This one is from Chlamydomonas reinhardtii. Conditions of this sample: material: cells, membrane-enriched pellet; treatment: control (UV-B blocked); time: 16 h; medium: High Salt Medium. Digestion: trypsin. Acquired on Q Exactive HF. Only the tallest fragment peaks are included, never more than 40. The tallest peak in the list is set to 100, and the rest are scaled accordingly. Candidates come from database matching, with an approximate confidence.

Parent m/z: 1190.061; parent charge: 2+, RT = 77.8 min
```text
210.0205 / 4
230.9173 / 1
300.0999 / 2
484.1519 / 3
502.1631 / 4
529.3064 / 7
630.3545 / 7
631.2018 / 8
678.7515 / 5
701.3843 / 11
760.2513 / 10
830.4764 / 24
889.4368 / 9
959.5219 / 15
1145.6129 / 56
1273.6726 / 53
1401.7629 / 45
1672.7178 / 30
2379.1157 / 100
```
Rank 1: [Gln->pyro-Glu]-QGMSDEEAFKQSVESITGPISR
Reliability: 99%
Runners-up: -
Formula: C100H159N27O38S; Monoisotopic mass: 2378.1060 Da; Matched intensity: 88%; Cleavages seen: 11 of 21; Taxon: Chlamydomonas reinhardtii; Measured neutral mass: 2378.107 Da
Annotated peaks:
```text
210.0205 / 4 "?"
230.9173 / 1 "?"
300.0999 / 2 "b3"
484.1519 / 3 "b5-H2O"
502.1631 / 4 "b5"
529.3064 / 7 "y5"
630.3545 / 7 "y6"
631.2018 / 8 "b6"
678.7515 / 5 "?"
701.3843 / 11 "y13++"
760.2513 / 10 "b7"
830.4764 / 24 "y8"
889.4368 / 9 "?"
959.5219 / 15 "y9"
1145.6129 / 56 "y11"
1273.6726 / 53 "y12"
1401.7629 / 45 "y13"
1672.7178 / 30 "?"
2379.1157 / 100 "precursor"
```